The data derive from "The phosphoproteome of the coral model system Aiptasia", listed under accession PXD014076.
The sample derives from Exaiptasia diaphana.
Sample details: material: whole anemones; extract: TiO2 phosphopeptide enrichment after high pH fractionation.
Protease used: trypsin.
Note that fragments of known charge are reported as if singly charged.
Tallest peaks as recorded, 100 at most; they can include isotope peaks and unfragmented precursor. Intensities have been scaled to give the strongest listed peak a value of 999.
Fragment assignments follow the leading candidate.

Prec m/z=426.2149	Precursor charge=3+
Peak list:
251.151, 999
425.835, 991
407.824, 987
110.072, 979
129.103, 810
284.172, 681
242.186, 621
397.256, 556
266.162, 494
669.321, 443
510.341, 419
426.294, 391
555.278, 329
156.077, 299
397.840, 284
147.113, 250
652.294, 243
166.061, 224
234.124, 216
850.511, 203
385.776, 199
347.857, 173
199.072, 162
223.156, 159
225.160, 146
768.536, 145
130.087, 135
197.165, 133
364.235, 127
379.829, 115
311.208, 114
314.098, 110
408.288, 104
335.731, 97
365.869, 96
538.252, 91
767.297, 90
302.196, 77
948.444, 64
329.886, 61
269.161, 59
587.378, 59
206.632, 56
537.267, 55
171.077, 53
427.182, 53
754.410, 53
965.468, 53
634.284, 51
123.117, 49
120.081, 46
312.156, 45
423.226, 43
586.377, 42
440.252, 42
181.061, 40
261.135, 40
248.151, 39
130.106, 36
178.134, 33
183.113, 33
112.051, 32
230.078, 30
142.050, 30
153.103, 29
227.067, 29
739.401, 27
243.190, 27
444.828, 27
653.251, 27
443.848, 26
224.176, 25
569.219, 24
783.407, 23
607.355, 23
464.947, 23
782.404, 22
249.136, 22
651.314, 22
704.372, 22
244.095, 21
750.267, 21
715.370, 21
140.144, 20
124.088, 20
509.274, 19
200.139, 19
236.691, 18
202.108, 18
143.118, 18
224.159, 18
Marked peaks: 147.11 is y1 | 284.17 is y2 | 397.26 is y3 | 510.34 is y4 | 242.19 is b2 | 653.25 is b5 | 767.30 is b6 | 129.10 is y1-18 | 130.09 is y1-17 | 266.16 is y2-18 | 607.36 is y5-17 | 224.18 is b2-18 | 225.16 is b2-17 | 311.21 is b3-98 | 440.25 is b4-98 | 555.28 is b5-98 | 669.32 is b6-98 | 750.27 is b6-17 | 782.40 is b7-98 | 364.24 is int LLH | 110.07 is imm(H) | 130.11 is y1-18 13C | 243.19 is b2 13C
Best hit: KIS(ph)EDNLLHK (confidence 99%)
Modified residues: phosphorylation on S3 | Molecular formula: C52H90N15O20P | Theoretical neutral mass: 1275.6224 Da | Precursor error: +0.4 ppm | Share of listed intensity explained: 44% | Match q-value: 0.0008 | Organism: Exaiptasia diaphana | Observed mass: 1275.623 Da | Order taken from the database: K1-I2, S3-D5